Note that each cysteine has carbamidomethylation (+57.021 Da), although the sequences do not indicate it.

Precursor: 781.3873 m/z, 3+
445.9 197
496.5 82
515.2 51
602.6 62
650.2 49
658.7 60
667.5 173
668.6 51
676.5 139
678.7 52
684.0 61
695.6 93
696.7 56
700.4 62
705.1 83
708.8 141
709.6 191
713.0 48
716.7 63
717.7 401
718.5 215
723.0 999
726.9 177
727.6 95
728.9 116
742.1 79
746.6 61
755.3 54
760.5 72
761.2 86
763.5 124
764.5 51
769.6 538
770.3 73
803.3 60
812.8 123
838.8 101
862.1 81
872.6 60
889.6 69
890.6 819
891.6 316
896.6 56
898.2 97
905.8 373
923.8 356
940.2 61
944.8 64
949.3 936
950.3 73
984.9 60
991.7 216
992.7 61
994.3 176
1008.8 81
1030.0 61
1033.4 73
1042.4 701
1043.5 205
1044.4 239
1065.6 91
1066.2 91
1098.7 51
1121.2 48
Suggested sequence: TGTWSSVSHFNFTPDLITFGK (confidence 99%)
Modified residues: none
Calculated monoisotopic mass: 2341.1379 Da
Error: +0.9 ppm
Explained intensity: 46%
Backbone bonds with an ion: 13 of 20
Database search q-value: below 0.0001
From protein: (S)-3-amino-2-methylpropionate transaminase (NWMN_2501, A0A0H3KF96)
Protein positions: 268-288
Identified fragments:
678.7	y6
890.6	y8
445.9	y8++
991.7	y9
496.5	y9++
700.4	y12++
812.8	y14++
862.1	y15++
905.8	y16++
949.3	y17++
1042.4	y18++
728.9	y19+++
1121.2	y20++
676.5	b12++
726.9	b13++
889.6	b16++
1098.7	b20++
872.6	y8-H2O
667.5	b12-H2O++
891.6	y8 iso1
992.7	y9 iso1

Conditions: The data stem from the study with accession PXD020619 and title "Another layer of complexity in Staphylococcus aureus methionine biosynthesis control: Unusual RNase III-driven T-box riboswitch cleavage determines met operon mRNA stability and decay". The sample analysed here came from Staphylococcus aureus subsp. aureus str. Newman. The proteins underwent trypsin digestion. Fragmentation used: CID. Fragment masses are of low resolution, good to about 0.5 m/z.